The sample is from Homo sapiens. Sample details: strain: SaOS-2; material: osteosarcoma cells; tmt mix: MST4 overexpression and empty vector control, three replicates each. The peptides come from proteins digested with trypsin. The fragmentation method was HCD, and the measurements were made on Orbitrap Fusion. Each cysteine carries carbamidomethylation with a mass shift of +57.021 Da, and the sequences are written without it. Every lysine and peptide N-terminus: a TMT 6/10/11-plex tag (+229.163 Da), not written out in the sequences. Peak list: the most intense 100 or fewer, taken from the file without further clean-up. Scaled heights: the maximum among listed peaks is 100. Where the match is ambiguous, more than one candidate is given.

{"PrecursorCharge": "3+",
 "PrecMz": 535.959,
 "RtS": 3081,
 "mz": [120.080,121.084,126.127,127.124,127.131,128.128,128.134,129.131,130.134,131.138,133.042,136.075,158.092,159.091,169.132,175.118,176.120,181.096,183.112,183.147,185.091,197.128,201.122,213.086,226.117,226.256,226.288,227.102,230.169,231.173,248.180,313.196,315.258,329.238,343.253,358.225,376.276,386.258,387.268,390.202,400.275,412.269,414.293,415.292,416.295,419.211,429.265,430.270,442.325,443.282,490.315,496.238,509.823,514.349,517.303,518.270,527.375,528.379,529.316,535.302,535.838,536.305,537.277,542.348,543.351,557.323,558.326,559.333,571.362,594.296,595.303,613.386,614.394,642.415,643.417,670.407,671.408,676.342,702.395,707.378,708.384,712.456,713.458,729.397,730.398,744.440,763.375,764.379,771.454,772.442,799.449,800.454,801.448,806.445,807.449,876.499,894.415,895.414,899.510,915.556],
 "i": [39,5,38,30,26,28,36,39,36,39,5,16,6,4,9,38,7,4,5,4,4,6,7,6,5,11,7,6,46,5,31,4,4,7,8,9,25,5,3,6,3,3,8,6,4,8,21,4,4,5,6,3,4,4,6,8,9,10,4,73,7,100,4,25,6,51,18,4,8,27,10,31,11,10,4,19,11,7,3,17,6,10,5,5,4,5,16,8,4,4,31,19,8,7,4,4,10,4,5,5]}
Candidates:
1. QALAVMSCEVLR 0.99
Mods: only the fixed ones | Formula: C65[13C]4H121N18[15N]O20S2 | Calculated mass: 1604.8581 Da | Precursor neutral mass: 1604.855 Da | Order not shown by the fragments: C8-E9, V10-L11
Peak assignments:
- tag reporter, 126.127
- tag reporter, 127.124
- tag reporter, 127.131
- tag reporter, 128.128
- tag reporter, 128.134
- tag reporter, 129.131
- tag reporter, 130.134
- tag reporter, 131.138
- Imm-C(cam), 133.042
- y1-NH3, 158.092
- y1, 175.118
- y1 iso1, 176.120
- cleaved tag, 230.169
- cleaved tag iso1, 231.173
- b1, 358.225
- y3, 387.268
- b2, 429.265
- b2 iso1, 430.270
- a3, 514.349
- b3, 542.348
- b3 iso1, 543.351
- b4, 613.386
- b4 iso1, 614.394
- y5, 676.342
- b5, 712.456
- b5 iso1, 713.458
- y6, 763.375
- y6 iso1, 764.379
- y7, 894.415
- y7 iso1, 895.414